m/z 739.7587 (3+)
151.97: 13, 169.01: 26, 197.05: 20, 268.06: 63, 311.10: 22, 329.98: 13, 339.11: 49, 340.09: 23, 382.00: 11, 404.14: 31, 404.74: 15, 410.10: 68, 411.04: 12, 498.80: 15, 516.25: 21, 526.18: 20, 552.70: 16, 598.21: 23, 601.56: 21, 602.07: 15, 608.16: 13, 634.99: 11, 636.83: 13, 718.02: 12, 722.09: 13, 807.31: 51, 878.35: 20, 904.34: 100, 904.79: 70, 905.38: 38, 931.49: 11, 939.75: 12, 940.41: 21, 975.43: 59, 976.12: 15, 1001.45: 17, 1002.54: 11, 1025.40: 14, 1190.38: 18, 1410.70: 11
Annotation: y8 at 807.31, y8++ at 404.14, y9 +A at 878.35, y18++ at 904.34, y19++ +A at 940.41, y20++ +A at 975.43, y21++ +V at 1025.40, b2 +AP at 169.01, b3 +V at 268.06, b4 +A at 339.11, b5 +A at 410.10, b13++ at 634.99, b15 +AA at 1410.70, b2-NH3 at 151.97, a4 at 311.10, y10-H2O or y19-NH3++ at 931.49, b5 iso1 at 411.04
Hits:
1. APVAAPAPRPLQVAAPPAPAQAR	very likely, 85%
2. APAVAPAPRPLQVAAPPAPAQAR	long shot, 5%
The evidence is split between these peptides.
PTMs: none
Molecular formula: C100H165N31O26
Monoisotopic mass: 2216.2542 Da
Precursor error: +0.0 ppm
Matched intensity: 57%
Backbone bonds with an ion: 7 of 22
Organism: Cupriavidus necator
Measured neutral mass: 2216.254 Da

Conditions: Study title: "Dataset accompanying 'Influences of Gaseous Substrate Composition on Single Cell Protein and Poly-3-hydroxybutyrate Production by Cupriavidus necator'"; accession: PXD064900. The sample under study is from Cupriavidus necator H16. The sample: strain: H16 (ATCC 17699); material: cell pellet; medium: defined minimal medium DSM 55 modified. The peptides come from proteins digested with trypsin. Spectra from Orbitrap Fusion Lumos. MS2 resolution: low (0.5 m/z tolerance).